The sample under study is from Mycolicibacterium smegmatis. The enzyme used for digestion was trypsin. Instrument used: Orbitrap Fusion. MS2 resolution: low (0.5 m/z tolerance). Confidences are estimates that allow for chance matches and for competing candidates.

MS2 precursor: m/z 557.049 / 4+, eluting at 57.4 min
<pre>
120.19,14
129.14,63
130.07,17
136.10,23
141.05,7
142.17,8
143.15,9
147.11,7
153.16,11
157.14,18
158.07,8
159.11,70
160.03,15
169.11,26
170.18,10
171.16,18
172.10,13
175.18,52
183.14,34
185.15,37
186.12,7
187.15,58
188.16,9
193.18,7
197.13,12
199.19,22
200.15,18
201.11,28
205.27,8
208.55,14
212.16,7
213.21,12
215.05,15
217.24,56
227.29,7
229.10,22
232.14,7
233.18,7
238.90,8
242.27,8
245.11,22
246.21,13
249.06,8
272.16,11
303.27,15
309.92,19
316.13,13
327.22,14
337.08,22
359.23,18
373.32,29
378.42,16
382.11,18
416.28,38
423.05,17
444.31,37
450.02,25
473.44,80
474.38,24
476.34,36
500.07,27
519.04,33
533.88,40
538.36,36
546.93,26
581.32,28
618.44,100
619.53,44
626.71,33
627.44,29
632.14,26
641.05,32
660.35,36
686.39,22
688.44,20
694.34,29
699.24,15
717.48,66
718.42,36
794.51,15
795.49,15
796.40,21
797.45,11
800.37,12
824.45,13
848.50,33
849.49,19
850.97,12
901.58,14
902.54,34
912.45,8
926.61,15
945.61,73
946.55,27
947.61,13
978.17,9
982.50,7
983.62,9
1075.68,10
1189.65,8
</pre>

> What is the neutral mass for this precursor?
The expression (m/z − 1.00728) × 4 evaluates to 2224.167 Da.

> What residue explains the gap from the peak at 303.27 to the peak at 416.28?
Peak-to-peak difference 113.01; matches leucine or isoleucine (L/I), residue mass 113.08.

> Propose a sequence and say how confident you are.
AQHEDLKTLPFPMVSDLKR
Certainty: 99%

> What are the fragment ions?
Imm-F = 120.19; y1-H2O = 157.14; b3^2 = 169.11; y1 = 175.18; b2-NH3 = 183.14; y2 = 303.27; y5^2 = 309.92; y3 = 416.28; y8^2 = 473.44; b9^2 = 519.04; y9^2 = 546.93; b5 = 581.32; y5 = 618.44; y5 iso1 = 619.53; b11^2 = 641.05; b6 = 694.34; y6 = 717.48; y6 iso1 = 718.42; a7 = 794.51; b14-H2O^2 = 795.49; y7 = 848.50; y7 iso1 = 849.49; y8 = 945.61; y8 iso1 = 946.55; y10 = 1189.65

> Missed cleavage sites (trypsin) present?
Count: 2. Location: after K7 and K18.

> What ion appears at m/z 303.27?
At m/z 303.27 the ion is y2, which denotes the last 2 residues (KR), charge 1+.

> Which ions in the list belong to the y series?
y1, y2, y3, y5, y6, y7, y8, y9 and y10.